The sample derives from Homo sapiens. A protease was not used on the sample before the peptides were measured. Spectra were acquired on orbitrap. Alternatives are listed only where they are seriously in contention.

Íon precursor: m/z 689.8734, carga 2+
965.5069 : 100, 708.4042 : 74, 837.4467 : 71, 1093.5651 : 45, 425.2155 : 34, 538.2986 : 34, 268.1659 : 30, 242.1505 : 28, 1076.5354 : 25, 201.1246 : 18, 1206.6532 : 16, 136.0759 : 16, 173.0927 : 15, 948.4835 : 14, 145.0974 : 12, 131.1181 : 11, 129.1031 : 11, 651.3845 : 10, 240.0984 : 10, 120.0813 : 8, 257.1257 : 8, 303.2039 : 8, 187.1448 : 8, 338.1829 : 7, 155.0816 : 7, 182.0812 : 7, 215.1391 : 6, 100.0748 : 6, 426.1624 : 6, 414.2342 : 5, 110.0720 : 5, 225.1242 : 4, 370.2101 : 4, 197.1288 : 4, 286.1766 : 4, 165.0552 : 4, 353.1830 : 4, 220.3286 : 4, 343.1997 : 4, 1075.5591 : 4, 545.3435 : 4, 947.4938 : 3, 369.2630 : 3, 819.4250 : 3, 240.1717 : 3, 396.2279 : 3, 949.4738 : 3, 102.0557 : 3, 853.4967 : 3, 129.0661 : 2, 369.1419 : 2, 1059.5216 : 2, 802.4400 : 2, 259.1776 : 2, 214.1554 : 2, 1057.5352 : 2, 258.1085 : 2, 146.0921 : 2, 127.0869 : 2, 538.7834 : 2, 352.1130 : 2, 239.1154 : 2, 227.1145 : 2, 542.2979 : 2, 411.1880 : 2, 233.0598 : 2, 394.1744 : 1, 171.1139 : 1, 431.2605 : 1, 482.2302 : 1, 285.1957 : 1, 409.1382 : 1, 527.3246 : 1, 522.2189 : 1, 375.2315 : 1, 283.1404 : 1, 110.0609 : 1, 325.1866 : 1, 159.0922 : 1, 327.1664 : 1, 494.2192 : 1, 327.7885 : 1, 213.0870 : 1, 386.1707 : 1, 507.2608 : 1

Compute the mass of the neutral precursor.
The expression (m/z − 1.00728) × 2 evaluates to 1377.732 Da.

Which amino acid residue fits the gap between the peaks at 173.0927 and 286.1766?
The spacing of 113.0839 matches leucine or isoleucine (L/I), whose residue mass is 113.0841.

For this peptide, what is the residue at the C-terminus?
Y = tyrosine.

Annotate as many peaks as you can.
m/z 182.0812: y1
m/z 338.1829: y2
m/z 425.2155: y3
m/z 538.2986: y4
m/z 651.3845: y5
m/z 708.4042: y6
m/z 837.4467: y7
m/z 965.5069: y8
m/z 1093.5651: y9
m/z 1206.6532: y10
m/z 173.0927: b2
m/z 286.1766: b3
m/z 414.2342: b4
m/z 542.2979: b5
m/z 947.4938: y8-18
m/z 948.4835: y8-17
m/z 1075.5591: y9-18
m/z 1076.5354: y9-17
m/z 155.0816: b2-18
m/z 268.1659: b3-18
m/z 396.2279: b4-18
m/z 145.0974: a2
m/z 171.1139: GL internal
m/z 187.1448: TL-28 internal
m/z 197.1288: TL-18 internal
m/z 201.1246: LS internal
m/z 214.1554: LQ-28 internal
m/z 215.1391: TL internal
m/z 240.0984: QE-18 internal
m/z 242.1505: LQ internal
m/z 257.1257: QQ internal
m/z 258.1085: QE internal
m/z 325.1866: TLQ-18 internal
m/z 343.1997: TLQ internal
m/z 370.2101: LQQ internal
m/z 386.1707: QQE internal
m/z 102.0557: imm E
m/z 136.0759: imm Y

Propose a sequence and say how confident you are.
  ATLQQEGLLSRY (0.99)

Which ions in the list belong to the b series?
b2, b3, b4 and b5.

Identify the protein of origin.
Coiled-coil alpha-helical rod protein 1 (CCHCR1, Q8TD31), residues 685 to 696.

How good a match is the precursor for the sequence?
Referenced to the computed m/z of 689.8699, the error is +5.1 ppm.

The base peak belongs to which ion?
For m/z 965.5069, the assignment is y8: the last 8 residues (QEGLLSRY), charge 1+.